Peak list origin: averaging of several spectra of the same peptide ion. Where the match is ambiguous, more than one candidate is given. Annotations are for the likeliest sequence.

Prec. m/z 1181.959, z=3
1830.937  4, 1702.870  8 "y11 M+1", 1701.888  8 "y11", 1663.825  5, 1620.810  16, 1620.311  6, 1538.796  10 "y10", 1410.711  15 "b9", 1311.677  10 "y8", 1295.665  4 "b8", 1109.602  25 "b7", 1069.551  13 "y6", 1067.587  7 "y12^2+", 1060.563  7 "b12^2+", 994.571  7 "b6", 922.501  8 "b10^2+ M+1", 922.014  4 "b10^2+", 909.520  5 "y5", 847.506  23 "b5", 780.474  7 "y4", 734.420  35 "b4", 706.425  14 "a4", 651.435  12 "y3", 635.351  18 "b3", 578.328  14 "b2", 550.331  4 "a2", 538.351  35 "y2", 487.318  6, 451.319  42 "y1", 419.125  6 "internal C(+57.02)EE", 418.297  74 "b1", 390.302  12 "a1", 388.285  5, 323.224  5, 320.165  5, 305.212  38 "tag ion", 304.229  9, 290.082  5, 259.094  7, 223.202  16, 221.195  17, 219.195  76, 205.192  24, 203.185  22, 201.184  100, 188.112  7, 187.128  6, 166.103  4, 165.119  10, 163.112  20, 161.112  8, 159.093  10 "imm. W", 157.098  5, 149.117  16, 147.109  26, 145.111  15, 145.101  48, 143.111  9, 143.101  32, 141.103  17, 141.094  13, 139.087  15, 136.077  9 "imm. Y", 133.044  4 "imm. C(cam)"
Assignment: (+304.21)-LC(+57.02)GVIFDWDK(+304.21)YNLELC(+57.02)EEISK(+304.21) - 0.99
Monoisotopic mass: 3542.8557 Da; Source protein: Inducible lysine decarboxylase (cadA, P0A9H3); Protein's organism: Escherichia coli; Residues whose order the peaks leave open: E14-L15

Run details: organism=Escherichia coli. Fragmentation | HCD.